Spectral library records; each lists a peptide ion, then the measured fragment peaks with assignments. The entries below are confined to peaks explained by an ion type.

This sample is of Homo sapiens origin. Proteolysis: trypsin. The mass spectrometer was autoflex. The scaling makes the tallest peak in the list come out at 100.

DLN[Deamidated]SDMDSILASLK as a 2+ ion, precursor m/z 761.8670
• (201.119;24) "a2"
• (229.122;9) "b2"
• (347.223;16) "y3"
• (413.162;7) "b4-H2O"
• (418.263;38) "y4"
• (431.171;9) "b4"
• (449.130;16) "int(N[Deamidated]SDM)"
• (531.347;52) "y5"
• (546.197;13) "b5"
• (638.812;11) "y12-H2O++"
• (644.430;33) "y6"
• (647.807;22) "y12++"
• (704.352;20) "y13++"
• (731.462;84) "y7"
• (752.867;9) "parent-H2O++"
• (846.489;100) "y8"
• (974.368;21) "b9-H2O"
• (977.529;43) "y9"
• (1074.543;8) "y10-H2O"
• (1092.559;60) "y10"
• (1179.596;38) "y11"
• (1276.604;10) "y12-H2O"
• (1294.618;66) "y12"
Reliability: confident